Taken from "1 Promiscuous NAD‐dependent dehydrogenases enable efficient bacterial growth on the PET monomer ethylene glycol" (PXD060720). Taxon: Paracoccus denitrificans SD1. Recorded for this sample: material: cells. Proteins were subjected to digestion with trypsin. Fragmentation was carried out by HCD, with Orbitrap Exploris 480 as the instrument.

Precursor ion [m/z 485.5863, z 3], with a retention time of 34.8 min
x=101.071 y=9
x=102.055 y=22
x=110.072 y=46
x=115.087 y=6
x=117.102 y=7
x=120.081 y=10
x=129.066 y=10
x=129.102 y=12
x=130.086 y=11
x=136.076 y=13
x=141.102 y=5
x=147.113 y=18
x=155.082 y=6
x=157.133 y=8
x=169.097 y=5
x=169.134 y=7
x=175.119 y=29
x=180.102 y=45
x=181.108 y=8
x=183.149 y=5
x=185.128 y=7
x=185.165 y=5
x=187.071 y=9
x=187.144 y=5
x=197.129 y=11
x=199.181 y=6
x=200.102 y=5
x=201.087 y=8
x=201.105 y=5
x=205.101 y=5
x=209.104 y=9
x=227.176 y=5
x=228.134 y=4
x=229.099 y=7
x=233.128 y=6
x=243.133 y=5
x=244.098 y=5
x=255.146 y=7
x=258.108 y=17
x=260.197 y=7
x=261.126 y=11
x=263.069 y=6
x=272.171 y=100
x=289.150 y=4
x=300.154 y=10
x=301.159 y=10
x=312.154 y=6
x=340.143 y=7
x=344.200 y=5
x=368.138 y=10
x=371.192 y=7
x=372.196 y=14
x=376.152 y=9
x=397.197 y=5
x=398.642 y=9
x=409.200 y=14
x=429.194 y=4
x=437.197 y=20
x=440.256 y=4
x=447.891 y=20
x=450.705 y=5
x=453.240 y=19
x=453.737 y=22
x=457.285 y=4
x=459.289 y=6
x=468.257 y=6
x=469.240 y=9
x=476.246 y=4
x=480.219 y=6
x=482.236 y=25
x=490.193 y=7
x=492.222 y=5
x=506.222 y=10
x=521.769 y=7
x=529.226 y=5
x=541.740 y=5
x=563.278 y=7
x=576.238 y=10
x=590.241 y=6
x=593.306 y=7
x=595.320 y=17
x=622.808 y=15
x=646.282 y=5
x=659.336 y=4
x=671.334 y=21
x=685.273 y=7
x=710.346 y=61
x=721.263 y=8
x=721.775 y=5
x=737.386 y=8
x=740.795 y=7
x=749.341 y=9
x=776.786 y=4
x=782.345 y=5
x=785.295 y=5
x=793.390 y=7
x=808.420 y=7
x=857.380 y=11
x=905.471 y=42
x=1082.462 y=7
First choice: IPMAHPAYDQAIK [firm, 99%]
PTMs: none
Calculated mass: 1453.7388 Da
Error: -1.2 ppm
Intensity explained: 25%
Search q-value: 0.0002
Organism: Paracoccus denitrificans
Neutral mass: 1453.737 Da
Assignments: 101.071 is imm(Q), 110.072 is imm(H), 129.102 is y1-H2O, 130.086 is y1-NH3, 136.076 is imm(Y), 147.113 is y1, 183.149 is a2, 260.197 is y2, 447.891 is y12+++, 453.240 is y8++, 453.737 is y8++ iso1, 459.289 is y4, 521.769 is y9++, 622.808 is y11++, 671.334 is y12++, 737.386 is y6, 808.420 is y7, 905.471 is y8
Looks chimeric with: LM(+15.99)DLGSYR (2+, m/z 485.74): 175.119 is y1, 261.126 is b2, 376.152 is b3, 482.236 is y4, 595.320 is y5, 710.346 is y6, 857.380 is y7